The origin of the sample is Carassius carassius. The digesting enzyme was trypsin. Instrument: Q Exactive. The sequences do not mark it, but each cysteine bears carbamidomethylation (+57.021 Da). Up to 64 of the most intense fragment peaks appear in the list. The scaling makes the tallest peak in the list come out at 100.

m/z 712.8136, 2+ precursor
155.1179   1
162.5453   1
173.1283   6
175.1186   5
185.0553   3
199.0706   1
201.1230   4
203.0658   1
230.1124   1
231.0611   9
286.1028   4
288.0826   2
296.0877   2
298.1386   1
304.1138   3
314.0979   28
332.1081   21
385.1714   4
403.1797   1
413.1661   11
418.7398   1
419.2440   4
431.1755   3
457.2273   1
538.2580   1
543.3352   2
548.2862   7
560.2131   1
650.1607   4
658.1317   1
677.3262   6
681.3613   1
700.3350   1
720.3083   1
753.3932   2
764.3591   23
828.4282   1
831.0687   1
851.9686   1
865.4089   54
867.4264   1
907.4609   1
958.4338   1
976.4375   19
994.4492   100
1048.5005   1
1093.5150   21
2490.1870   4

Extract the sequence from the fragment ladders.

The precursor at m/z 712.8136, charge 2+, has a neutral mass of 1423.613 Da.

y fragments, read from the C-terminus, starting with one water and one proton (19.018):
y1 175.1186: +156.1008 = R
y3 419.2440: +244.1254 = a gap that could be F + P, or L/I + M
y4 548.2862: +129.0422 = E
y5 677.3262: +129.0400 = E
y6 764.3591: +87.0329 = S
y7 865.4089: +101.0498 = T
y8 994.4492: +129.0403 = E
y9 1093.5150: +99.0658 = V
Step from the final y ion to the whole peptide (MH+): 331.10 = a gap (residues unknown)

b series read N-terminus first; origin at a proton (1.007):
b2 231.0611: +230.0538 = tentatively D + D
b3 332.1081: +101.0470 = T
b4 431.1755: +99.0674 = V
b5 560.2131: +129.0376 = E

That gives [gap 230.0538]TVETSEE[gap 244.1254]R; these steps do not settle the rest.

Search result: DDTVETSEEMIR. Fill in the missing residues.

230.0538 Da is DD, whose residues add up to 230.054.
244.1254 Da is MI, whose residues add up to 244.125.
Calculated mass 1423.614 Da; observed 1423.613 Da.

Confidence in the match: 99%
Labelled peaks:
173.1283	int(TV-CO)
175.1186	y1
201.1230	int(TV)
203.0658	a2
231.0611	b2
304.1138	a3
314.0979	b3-H2O
332.1081	b3
403.1797	a4
413.1661	b4-H2O
419.2440	y3
431.1755	b4
538.2580	y9-H2O++
548.2862	y4
560.2131	b5
677.3262	y5
764.3591	y6
865.4089	y7
976.4375	y8-H2O
994.4492	y8
1093.5150	y9